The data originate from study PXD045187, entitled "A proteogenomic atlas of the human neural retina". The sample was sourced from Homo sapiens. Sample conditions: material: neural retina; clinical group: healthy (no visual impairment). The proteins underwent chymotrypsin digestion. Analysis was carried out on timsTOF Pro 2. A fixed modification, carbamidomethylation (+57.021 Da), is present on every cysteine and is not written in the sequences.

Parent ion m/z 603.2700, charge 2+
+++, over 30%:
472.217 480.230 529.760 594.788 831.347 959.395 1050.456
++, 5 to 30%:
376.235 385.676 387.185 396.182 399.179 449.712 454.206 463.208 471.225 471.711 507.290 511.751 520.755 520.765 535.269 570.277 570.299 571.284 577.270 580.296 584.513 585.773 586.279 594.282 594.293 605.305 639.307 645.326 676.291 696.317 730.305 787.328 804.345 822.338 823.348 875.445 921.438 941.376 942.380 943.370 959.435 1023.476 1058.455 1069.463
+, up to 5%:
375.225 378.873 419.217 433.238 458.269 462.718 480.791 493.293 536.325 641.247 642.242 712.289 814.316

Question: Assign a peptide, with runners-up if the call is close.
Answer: FVQTCREEH
Confidence: 0.99

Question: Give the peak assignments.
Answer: y(7)-NH3++ = 471.711; y(8)-H2O++ = 520.755; y(8)++ = 529.760; y(4) = 570.277; parent-H2O++ = 594.282; y(5)-H2O = 712.289; y(5) = 730.305; y(6)-NH3 = 814.316; y(6) = 831.347; b(7) = 921.438; y(7)-H2O = 941.376; y(7)-NH3 = 942.380; y(7)-NH3 iso1 = 943.370; y(7) = 959.395; b(8) = 1050.456; y(8) = 1058.455

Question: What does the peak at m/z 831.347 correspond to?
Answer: m/z 831.347 corresponds to y(6), i.e. the last 6 residues (TCREEH), charge 1+.

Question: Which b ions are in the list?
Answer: b7 and b8.

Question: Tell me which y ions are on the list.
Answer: y4, y5, y6, y7 and y8.